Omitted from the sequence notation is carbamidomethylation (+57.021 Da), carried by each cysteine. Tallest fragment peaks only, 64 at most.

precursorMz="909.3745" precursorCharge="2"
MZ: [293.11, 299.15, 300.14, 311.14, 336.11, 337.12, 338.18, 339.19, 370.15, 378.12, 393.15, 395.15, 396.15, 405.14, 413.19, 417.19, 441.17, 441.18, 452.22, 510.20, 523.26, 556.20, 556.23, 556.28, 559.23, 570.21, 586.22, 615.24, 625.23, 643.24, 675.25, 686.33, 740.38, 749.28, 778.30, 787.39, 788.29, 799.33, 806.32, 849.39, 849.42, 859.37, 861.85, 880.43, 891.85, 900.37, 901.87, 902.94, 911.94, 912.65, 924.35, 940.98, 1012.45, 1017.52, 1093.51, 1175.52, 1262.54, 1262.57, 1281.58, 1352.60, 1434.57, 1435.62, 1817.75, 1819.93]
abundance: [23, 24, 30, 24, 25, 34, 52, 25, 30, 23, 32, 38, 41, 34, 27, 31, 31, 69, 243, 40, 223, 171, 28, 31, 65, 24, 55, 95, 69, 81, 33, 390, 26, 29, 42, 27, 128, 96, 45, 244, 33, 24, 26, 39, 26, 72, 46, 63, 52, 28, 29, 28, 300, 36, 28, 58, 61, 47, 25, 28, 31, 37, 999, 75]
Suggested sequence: YGYGDSYYYYANYR
Conf.: near certain, 99%
Modifications: none
Elemental formula: C87H104N18O26
Share of listed intensity explained: 68%
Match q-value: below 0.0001
From protein: non-specific protein-tyrosine kinase (CCNA_00163, A0A0H3C4L4)
Measured neutral mass: 1816.734 Da
Peak identities: precursor+ (1817.75); y5+ (686.33); y7+ (1012.45); y6+ (849.39); y3+ (452.22); y4+ (523.26); b5+ (556.20); b7-H2O+ (788.29); y12++ (799.33); a6+ (615.24); b6+ (643.24); precursor-H2O++ (900.37); b6-H2O+ (625.23); b4+ (441.18); y9+ (1262.54); y8+ (1175.52); y2+ (338.18); y11+ (1434.57)

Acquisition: The biological material was derived from Caulobacter vibrioides NA1000. Recorded for this sample: strain: NA1000; material: whole cells. Enzyme: trypsin. MS/MS acquired on timsTOF Pro.